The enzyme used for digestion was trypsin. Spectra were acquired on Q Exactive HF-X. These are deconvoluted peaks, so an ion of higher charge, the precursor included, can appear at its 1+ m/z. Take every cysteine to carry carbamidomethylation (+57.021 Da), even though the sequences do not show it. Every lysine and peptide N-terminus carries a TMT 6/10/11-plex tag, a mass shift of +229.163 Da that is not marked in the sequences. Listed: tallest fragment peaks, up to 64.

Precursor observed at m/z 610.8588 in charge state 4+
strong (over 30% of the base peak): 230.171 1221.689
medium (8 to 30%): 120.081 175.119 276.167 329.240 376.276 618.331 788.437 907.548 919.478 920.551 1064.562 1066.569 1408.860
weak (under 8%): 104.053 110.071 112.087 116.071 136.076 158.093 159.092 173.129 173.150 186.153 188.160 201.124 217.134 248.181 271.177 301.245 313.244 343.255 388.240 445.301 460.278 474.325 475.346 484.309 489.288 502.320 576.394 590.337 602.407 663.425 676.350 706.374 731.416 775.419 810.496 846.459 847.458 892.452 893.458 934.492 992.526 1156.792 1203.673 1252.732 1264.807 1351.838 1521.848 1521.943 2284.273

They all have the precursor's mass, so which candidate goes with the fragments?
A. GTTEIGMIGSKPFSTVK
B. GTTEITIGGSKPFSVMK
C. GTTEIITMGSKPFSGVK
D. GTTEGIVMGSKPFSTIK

A
A count of matched b and y ions gives 16 for A, 5 for B, 6 for C and 5 for D.

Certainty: near certain
Matched peaks:
  104.053 M immonium
  120.081 F immonium
  230.171 intact tag
  376.276 y1
  388.240 b2
  475.346 y2
  484.309 int. GSK-H2O
  489.288 b3
  502.320 int. GSK
  576.394 y3
  590.337 a4
  618.331 b4
  663.425 y4
  731.416 b5
  788.437 b6
  810.496 y5
  907.548 y6
  919.478 b7
  1264.807 y7
  1351.838 y8
  1408.860 y9
  1521.943 y10